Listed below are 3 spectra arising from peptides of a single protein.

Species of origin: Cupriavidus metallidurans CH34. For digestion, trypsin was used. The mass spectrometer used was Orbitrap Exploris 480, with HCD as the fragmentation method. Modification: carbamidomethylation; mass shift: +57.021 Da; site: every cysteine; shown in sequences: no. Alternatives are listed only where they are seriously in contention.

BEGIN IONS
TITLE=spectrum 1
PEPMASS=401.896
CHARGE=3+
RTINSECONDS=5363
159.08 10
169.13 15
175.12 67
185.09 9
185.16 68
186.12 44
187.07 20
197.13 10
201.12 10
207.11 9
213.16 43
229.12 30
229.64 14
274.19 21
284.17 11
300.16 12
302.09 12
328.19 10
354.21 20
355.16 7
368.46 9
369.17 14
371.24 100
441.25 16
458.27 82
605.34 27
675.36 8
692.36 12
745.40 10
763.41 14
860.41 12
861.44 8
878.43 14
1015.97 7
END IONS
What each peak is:
175.12 y1 +R
274.19 y2 +V
371.24 y3 +P
186.12 y3++
458.27 y4 +S
229.64 y4++
605.34 y5 +F
692.36 y6 +S
763.41 y7 +A
878.43 y8 +D
213.16 b2 +IV
354.21 y3-NH3
745.40 y7-H2O
185.16 a2
159.08 internal AS
169.13 internal PV-CO
185.09 internal SP
187.07 internal DA
197.13 internal PV
201.12 internal LD-CO
229.12 internal LD
300.16 internal LDA
328.19 internal VLD
Candidate sequences:
1) IVLDASFSPVR (prob. 99%)

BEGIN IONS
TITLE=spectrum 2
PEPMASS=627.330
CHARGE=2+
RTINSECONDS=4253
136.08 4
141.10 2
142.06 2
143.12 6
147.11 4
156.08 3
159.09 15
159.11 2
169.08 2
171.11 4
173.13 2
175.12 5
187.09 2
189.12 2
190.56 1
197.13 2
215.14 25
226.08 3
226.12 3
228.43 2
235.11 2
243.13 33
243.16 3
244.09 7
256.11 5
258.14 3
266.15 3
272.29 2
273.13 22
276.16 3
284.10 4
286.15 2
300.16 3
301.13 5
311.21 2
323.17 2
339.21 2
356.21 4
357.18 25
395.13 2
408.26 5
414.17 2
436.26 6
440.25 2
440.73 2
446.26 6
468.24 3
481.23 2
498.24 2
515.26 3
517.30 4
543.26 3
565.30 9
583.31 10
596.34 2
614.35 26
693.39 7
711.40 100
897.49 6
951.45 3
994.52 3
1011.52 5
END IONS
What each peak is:
147.11 y1 +K
276.16 y2 +E
446.26 y4 +GL
517.30 y5 +A
614.35 y6 +P
711.40 y7 +P
356.21 y7++
897.49 y8 +W
1011.52 y9 +N
243.13 b2 +LE
357.18 b3 +N
543.26 b4 +W
258.14 y2-H2O
596.34 y6-H2O
693.39 y7-H2O
440.25 y8-H2O++
440.73 y8-NH3++
215.14 a2
515.26 a4
143.12 internal GL-CO
171.11 internal GL
226.08 internal EN-H2O
226.12 internal PAG
244.09 internal EN
266.15 internal PPA
273.13 internal NW-CO
300.16 internal GLE
301.13 internal NW
323.17 internal PPAG
339.21 internal PAGL
436.26 internal PPAGL
468.24 internal PAGLE
565.30 internal PPAGLE
159.09 immonium W
Candidate sequences:
1) LENWPPAGLEK (prob. 99%)

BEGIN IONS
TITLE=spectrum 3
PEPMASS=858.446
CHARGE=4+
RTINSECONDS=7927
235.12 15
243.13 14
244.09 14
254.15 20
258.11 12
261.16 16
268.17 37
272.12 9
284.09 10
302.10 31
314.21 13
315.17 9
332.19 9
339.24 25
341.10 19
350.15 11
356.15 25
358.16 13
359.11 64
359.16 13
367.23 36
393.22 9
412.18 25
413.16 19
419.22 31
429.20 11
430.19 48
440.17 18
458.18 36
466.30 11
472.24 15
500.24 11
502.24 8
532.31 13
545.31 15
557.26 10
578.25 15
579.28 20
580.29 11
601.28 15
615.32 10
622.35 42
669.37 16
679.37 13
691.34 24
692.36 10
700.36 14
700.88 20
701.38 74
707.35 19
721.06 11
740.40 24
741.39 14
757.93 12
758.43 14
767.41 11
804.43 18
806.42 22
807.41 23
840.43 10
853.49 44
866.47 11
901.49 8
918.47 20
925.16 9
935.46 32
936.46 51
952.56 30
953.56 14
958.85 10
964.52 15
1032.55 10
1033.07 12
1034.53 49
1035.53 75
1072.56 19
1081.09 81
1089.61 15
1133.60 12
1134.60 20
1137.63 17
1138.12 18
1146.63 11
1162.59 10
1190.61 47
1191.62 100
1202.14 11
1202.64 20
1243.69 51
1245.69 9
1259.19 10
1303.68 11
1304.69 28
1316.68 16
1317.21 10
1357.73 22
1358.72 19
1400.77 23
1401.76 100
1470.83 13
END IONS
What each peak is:
261.16 y3 +GGK
332.19 y4 +A
419.22 y5 +S
532.31 y6 +L
669.37 y7 +H
740.40 y8 +A
853.49 y9 +I
952.56 y10 +V
1089.61 y11 +H
545.31 y11++
1146.63 y12 +G
1243.69 y13 +P
622.35 y13++
1357.73 y14 +N
679.37 y14++
1470.83 y15 +I
1032.55 y20++
1081.09 y21++ +P
721.06 y21+++
1137.63 y22++ +L
1202.14 y23++ +E
901.49 y26+++ +ADI
925.16 y27+++ +A
958.85 y28+++ +T
302.10 b3 +DGE
359.11 b4 +G
458.18 b5 +V
557.26 b6 +V
315.17 y4-NH3
1072.56 y21-NH3++
284.09 b3-H2O
341.10 b4-H2O
440.17 b5-H2O
1162.59 b23-H2O++
430.19 a5
244.09 internal GEG
258.11 internal AAD
350.15 internal PHD
358.16 internal DIE
359.16 internal TAAD
429.20 internal ADIE
1202.64 y23++ isotope
Candidate sequences:
1) DGEGVVTAADIELPHDVEIINPGHVIAHLSAGGK (prob. 99%)
Probable second peptide in the scan: SLLPIGVVEVQGEFAR, charge 2, m/z 857.48; its peaks: b3 314.21, y3 393.22, y6 707.35, y7 806.42, y8 935.46, y9 1034.53, y10 1133.60

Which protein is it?
DNA-directed RNA polymerase subunit alpha (rpoA, Q1LI63).

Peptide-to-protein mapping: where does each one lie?
DGEGVVTAADIELPHDVEIINPGHVIAHLSAGGK (102-135), IVLDASFSPVR (167-177), LENWPPAGLEK (316-326).

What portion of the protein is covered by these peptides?
56 of the 326 residues, or 17%.